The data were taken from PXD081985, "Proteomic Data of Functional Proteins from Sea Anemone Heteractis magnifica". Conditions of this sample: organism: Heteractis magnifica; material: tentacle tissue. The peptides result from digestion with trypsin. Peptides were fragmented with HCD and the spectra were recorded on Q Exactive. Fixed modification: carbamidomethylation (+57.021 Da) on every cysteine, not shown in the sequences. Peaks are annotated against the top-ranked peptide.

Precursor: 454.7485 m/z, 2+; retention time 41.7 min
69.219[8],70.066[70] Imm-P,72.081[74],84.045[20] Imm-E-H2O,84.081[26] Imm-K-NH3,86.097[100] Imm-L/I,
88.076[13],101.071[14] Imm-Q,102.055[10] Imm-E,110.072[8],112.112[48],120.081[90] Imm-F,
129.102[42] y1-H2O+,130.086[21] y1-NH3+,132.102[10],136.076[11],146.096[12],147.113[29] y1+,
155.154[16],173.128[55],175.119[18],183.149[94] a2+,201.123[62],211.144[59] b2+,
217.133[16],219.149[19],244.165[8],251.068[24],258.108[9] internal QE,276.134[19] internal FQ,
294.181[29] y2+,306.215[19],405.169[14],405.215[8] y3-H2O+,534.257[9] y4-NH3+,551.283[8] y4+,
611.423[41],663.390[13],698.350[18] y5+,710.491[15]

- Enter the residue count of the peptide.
  Residue count: 7.

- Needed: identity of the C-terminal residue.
  Lysine, i.e. K.

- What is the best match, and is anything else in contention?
  1. IPFQEFK | fairly high, 90%

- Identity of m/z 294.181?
  mz=294.181; ion=y2+; description=the last 2 residues (FK), charge 1+